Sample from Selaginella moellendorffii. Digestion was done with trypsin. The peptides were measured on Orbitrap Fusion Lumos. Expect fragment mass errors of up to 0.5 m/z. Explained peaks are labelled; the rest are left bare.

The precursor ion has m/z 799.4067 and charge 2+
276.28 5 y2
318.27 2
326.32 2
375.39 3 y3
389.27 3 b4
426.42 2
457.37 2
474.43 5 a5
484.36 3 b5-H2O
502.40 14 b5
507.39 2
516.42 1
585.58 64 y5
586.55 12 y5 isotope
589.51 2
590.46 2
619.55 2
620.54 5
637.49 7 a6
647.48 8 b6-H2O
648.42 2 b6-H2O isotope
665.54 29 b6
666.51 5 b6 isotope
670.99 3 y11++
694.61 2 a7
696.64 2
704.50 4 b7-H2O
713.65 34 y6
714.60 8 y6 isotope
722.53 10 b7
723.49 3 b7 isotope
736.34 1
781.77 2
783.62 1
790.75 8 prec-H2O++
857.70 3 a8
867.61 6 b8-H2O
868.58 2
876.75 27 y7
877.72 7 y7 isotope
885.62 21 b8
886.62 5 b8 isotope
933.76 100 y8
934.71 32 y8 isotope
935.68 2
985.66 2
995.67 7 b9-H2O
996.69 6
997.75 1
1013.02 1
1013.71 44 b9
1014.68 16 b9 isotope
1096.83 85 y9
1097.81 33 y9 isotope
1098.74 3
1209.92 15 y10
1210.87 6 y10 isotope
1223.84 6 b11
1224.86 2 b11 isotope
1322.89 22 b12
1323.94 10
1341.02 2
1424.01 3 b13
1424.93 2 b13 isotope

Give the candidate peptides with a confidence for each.
AGEMLYGYQPLVTR
Assignment confidence: 99%

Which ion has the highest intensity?
The m/z 933.76 peak is y8, meaning the last 8 residues (GYQPLVTR), charge 1+.